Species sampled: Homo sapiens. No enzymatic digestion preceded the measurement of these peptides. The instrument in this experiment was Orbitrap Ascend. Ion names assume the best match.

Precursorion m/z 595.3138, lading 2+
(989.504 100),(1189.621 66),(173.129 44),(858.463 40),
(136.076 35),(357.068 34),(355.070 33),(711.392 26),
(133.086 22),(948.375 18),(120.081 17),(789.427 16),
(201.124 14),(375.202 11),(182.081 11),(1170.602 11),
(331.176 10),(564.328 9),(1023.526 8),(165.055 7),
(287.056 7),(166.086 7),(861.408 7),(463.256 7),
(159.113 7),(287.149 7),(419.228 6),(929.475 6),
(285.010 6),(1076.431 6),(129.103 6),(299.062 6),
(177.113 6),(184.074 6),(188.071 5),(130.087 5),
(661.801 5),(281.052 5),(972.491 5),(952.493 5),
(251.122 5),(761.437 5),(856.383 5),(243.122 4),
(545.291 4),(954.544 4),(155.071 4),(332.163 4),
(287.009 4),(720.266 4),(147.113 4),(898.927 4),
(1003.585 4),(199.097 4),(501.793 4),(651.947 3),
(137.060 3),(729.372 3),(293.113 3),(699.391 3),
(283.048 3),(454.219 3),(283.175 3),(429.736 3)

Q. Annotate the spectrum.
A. imm. F (120.081), y1-H2O+ (129.103), y1-NH3+ (130.087), y1+ (147.113), a2+ (173.129), b2+ (201.124), b3+ (332.163), y6++ (429.736), y4+ (564.328), y5+ (711.392), y6+ (858.463), b7+ (929.475), y7+ (989.504), parent+ (1189.621)

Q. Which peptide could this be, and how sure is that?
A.
1) TVMFFFRNK [0.99]

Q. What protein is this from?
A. Thioredoxin-like protein 4A (TXNL4A, P83876), residues 80 to 88.

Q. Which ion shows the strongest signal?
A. The peak at m/z 989.504 belongs to y7+, i.e. the last 7 residues (MFFFRNK), charge 1+.